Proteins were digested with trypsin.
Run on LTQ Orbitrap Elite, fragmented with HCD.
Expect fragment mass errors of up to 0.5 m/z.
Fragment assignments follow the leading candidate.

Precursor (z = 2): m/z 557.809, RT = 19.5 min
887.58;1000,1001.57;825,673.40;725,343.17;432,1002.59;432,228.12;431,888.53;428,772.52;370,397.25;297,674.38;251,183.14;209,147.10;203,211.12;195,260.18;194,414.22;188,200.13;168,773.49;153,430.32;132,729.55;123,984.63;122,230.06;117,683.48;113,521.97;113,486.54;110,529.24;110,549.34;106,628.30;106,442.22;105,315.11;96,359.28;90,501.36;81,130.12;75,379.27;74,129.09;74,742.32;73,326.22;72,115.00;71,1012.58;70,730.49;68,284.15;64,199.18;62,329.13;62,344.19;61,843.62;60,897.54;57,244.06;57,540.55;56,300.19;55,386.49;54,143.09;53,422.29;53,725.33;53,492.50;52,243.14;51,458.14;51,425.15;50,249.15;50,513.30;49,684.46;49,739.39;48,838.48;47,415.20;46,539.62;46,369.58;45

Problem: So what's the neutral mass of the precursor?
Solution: With 1.00728 as the proton mass, (m/z − 1.00728) × 2 = 1113.603 Da.

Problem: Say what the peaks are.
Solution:
147.10  y1
260.18  y2
359.28  y3
430.32  y4
673.40  y6
772.52  y7
887.58  y8
1001.57  y9
501.36  y9^2
228.12  b2
343.17  b3
442.22  b4
129.09  y1-18
130.12  y1-17
243.14  y2-17
211.12  b2-17
326.22  b3-17
425.15  b4-17
739.39  b7-17
838.48  b8-17
200.13  a2
315.11  a3
414.22  a4
674.38  y6 M+1
773.49  y7 M+1
888.53  y8 M+1
1002.59  y9 M+1

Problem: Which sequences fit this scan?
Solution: INDVNEAVIK
Conf.: 0.99

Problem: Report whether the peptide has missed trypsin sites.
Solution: Missed sites: 0.

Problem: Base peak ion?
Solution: The m/z 887.58 peak is y8, meaning the last 8 residues (DVNEAVIK), charge 1+.